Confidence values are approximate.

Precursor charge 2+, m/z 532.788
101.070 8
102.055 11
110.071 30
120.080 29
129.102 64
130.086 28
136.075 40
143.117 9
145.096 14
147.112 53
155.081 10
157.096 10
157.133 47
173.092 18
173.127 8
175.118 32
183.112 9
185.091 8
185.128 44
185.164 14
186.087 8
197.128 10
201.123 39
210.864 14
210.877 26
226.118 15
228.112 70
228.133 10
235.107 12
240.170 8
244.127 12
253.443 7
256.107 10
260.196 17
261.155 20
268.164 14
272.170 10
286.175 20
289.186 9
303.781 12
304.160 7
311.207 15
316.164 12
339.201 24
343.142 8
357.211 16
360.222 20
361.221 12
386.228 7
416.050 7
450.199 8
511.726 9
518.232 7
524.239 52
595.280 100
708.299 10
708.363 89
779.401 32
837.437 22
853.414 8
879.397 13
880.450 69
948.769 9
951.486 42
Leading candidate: IATAIAGYER (high, 99%)
Modified residues: none
Elemental formula: C47H77N13O15
Monoisotopic mass: 1063.5662 Da
Intensity explained: 50%
Bonds covered: 8 of 9
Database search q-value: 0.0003
Protein match: Hemicentin-1-like (LOC116305919, A0A6P8IWL0)
Residues whose order the peaks leave open: G7-Y8
Peak identities:
y1 175.118
y2 304.160
y4 524.239
y5 595.280
y6 708.363
y7 779.401
y8 880.450
y9 951.486
b2 185.128
b3 286.175
b4 357.211
y3-NH3 450.199
b3-H2O 268.164
b4-H2O 339.201
a2 157.133
int AT-CO 145.096
int AT-H2O 155.081
int AT 173.092
int ATA-H2O 226.118
int ATA 244.127
immonium E 102.055
immonium Y 136.075

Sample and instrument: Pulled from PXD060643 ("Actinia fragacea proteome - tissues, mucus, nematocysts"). Organism: Actinia fragacea. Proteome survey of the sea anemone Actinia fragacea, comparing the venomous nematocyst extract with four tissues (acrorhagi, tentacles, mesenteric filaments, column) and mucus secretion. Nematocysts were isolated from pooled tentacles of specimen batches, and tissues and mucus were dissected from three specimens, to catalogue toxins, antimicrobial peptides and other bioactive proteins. The proteins had been digested by trypsin. MS2 spectra: HCD, acquired on Q Exactive HF.